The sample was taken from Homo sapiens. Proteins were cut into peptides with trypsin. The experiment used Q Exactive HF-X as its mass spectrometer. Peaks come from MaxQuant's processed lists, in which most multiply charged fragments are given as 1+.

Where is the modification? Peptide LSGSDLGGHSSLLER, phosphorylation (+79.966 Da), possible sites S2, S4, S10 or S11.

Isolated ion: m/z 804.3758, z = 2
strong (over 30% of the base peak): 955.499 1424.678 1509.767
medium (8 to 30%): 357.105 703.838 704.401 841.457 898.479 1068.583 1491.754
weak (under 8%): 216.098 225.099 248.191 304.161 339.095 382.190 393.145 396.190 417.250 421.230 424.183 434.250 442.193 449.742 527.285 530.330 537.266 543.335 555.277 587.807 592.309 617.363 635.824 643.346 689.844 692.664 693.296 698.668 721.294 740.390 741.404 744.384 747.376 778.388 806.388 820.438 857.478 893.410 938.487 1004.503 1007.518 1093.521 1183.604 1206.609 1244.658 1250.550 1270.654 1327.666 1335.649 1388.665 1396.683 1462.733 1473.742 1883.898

The site is S2, and the peptide is written LS(ph)GSDLGGHSSLLER. The modification must be on S2, not on S4, to fit y12(2+) at 635.824, y12 at 1270.654 and y13 at 1327.666. The modification must be on S2, not on S10, to fit y6 at 704.401, y9 at 955.499 and y10 at 1068.583. There is a fit between y6 at 704.401, y9 at 955.499 and y10 at 1068.583 and S2, and none between y6 at 704.401, y9 at 955.499 and y10 at 1068.583 and S11.

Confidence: 0.99
Labelled peaks:
* 304.161 = y2
* 417.250 = y3
* 530.330 = y4
* 617.363 = y5
* 704.401 = y6
* 841.457 = y7
* 421.230 = y7(2+)
* 898.479 = y8
* 449.742 = y8(2+)
* 955.499 = y9
* 1068.583 = y10
* 1183.604 = y11
* 592.309 = y11(2+)
* 1270.654 = y12
* 635.824 = y12(2+)
* 1327.666 = y13
* 1396.683 = y14-H3PO4
* 442.193 = b5-H3PO4
* 555.277 = b6-H3PO4
* 806.388 = b9-H3PO4
* 893.410 = b10-H3PO4
* 1093.521 = b12-H3PO4
* 1206.609 = b13-H3PO4
* 1335.649 = b14-H3PO4